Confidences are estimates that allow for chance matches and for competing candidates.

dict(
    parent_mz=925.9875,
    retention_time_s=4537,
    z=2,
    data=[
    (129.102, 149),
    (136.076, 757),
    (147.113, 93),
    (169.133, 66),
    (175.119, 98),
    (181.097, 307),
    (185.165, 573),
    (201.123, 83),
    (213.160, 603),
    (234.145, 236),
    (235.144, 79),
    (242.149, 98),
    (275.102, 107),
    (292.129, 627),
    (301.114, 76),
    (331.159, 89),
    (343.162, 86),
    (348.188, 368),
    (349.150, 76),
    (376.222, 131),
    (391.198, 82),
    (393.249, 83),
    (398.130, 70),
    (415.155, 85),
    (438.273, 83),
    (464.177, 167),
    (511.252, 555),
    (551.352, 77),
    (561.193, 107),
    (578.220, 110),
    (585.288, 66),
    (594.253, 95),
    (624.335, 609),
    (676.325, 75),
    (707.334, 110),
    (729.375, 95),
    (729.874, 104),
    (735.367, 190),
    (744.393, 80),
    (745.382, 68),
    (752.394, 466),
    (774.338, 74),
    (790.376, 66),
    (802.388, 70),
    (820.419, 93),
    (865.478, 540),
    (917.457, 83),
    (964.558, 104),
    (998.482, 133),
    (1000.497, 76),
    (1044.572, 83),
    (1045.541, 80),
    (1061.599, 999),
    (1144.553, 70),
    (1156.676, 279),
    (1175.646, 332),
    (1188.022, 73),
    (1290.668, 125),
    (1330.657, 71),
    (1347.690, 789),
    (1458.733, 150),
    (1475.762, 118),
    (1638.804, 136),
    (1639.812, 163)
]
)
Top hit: LVYQGDNPVLQLYNSK (confident)
PTMs: none
Molecular formula: C84H131N21O26
Monoisotopic mass: 1849.9574 Da
Mass error: +1.6 ppm
Explained intensity: 78%
Backbone bonds with an ion: 13 of 15
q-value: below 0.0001
Protein: Protein stoned-B (A0A7M7TDC4)
Protein positions: 660-675
Protein's organism: Nasonia vitripennis
Precursor neutral mass: 1849.960 Da
Assigned peaks: 129.102 y1-H2O | 136.076 immonium Y | 147.113 y1 | 185.165 a2 | 213.160 b2 | 234.145 y2 | 242.149 int LQ | 292.129 int YQ | 301.114 int QGD | 331.159 y3-NH3 | 348.188 y3 | 349.150 int YQG | 376.222 b3 | 391.198 int VYQ | 415.155 int QGDN | 438.273 int PVLQ | 464.177 int YQGD | 511.252 y4 | 551.352 int PVLQL | 624.335 y5 | 676.325 b6 | 729.375 y13-H2O++ | 729.874 y13-H2O++ isotope | 735.367 y6-NH3 | 752.394 y6 | 790.376 b7 | 865.478 y7 | 1044.572 y9-NH3 | 1061.599 y9 | 1175.646 y10 | 1290.668 y11 | 1330.657 y12-NH3 | 1347.690 y12 | 1458.733 y13-NH3 | 1475.762 y13 | 1638.804 y14 | 1639.812 y14 isotope

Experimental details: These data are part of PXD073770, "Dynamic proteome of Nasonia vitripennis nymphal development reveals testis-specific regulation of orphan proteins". Sample origin: Nasonia vitripennis. The peptides result from digestion with trypsin. The instrument used was Q Exactive HF.